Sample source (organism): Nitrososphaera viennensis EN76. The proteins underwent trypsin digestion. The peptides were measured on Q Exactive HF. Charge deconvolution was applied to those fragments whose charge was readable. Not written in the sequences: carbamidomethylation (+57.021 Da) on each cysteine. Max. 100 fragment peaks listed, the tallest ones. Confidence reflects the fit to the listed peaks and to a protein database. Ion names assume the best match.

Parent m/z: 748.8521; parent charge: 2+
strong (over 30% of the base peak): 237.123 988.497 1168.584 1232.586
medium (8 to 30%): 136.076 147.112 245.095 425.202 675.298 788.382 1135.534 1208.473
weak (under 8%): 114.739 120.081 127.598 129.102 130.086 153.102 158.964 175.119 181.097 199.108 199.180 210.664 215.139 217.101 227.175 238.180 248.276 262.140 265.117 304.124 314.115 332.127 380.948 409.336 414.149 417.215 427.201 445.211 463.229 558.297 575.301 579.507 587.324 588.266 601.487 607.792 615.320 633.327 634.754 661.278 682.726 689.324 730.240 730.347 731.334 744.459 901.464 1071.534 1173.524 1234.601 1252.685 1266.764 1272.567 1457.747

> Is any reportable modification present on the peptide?
Yes: oxidation on M4.

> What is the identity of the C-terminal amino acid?
It is lysine (K).

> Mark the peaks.
147.11 y1 +K
262.14 y2 +D
425.20 y3 +Y
588.27 y4 +Y
675.30 y5 +S
788.38 y6 +I
901.46 y7 +I
988.50 y8 +S
1135.53 y9 +M(+15.99)
1232.59 y10 +P
265.12 b2 +TY
129.10 y1-H2O
130.09 y1-NH3
1071.53 y9-CH4SO
1168.58 y10-CH4SO
607.79 y10-H2O++
689.32 y11-H2O++
445.21 b4-CH4SO
237.12 a2
199.18 internal II-CO
217.10 internal PM(+15.99)-CO
227.18 internal II
245.10 internal PM(+15.99)
314.12 internal PM(+15.99)S-H2O
332.13 internal PM(+15.99)S
558.30 internal PM(+15.99)SII
136.08 imm(Y)

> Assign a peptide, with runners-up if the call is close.
TYPM(+15.99)SIISYYDK
Estimated confidence: 99%

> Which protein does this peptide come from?
Peptidase (NVIE_000010, A0A060HLW8), residues 204 to 215.